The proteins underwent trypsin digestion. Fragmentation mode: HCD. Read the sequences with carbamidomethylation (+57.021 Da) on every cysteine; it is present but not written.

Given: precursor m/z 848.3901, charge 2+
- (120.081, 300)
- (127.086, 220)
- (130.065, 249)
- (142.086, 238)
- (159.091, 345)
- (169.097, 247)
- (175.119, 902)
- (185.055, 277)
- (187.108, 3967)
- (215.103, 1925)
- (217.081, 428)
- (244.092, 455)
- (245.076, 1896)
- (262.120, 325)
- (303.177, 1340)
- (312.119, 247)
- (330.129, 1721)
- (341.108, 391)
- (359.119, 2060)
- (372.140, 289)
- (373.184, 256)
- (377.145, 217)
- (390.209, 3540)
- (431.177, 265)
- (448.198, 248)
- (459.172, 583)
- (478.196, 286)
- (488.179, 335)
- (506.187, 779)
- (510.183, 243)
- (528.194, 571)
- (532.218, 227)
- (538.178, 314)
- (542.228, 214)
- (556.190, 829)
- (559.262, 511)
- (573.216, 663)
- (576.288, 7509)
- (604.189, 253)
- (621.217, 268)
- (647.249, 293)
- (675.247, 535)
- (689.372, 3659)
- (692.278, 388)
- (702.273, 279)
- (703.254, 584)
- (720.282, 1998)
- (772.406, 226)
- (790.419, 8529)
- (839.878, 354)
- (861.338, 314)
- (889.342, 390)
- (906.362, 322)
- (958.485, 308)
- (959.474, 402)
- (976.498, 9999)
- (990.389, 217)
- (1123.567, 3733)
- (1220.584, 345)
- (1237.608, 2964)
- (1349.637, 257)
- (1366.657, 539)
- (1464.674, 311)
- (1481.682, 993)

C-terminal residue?
R, arginine.

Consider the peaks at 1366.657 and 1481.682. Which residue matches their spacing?
The step is 115.025; aspartate (D) has residue mass 115.027 and matches it.

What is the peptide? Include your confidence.
DVDENFWTIWSGAR
Conf.: 0.99

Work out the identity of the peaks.
120.081: Imm-F | 159.091: Imm-W | 175.119: y1 | 187.108: a2 | 215.103: b2 | 217.081: int(DE-CO) | 244.092: int(EN) | 245.076: int(DE) | 262.120: int(NF) | 303.177: y3 | 312.119: b3-H2O | 330.129: b3 | 341.108: int(DEN-H2O) | 359.119: int(DEN) | 373.184: y4-NH3 | 390.209: y4 | 431.177: a4 | 448.198: int(NFW) | 459.172: b4 | 506.187: int(DENF) | 556.190: b5-NH3 | 559.262: y5-NH3 | 573.216: b5 | 576.288: y5 | 689.372: y6 | 702.273: b6-H2O | 703.254: b6-NH3 | 720.282: b6 | 772.406: y7-H2O | 790.419: y7 | 839.878: prec-NH3^2+ | 889.342: b7-NH3 | 906.362: b7 | 958.485: y8-H2O | 959.474: y8-NH3 | 976.498: y8 | 990.389: b8-NH3 | 1123.567: y9 | 1220.584: y10-NH3 | 1237.608: y10 | 1349.637: y11-NH3 | 1366.657: y11 | 1481.682: y12

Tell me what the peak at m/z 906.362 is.
The ion b7 gives the peak at m/z 906.362; it corresponds to the first 7 residues (DVDENFW), charge 1+.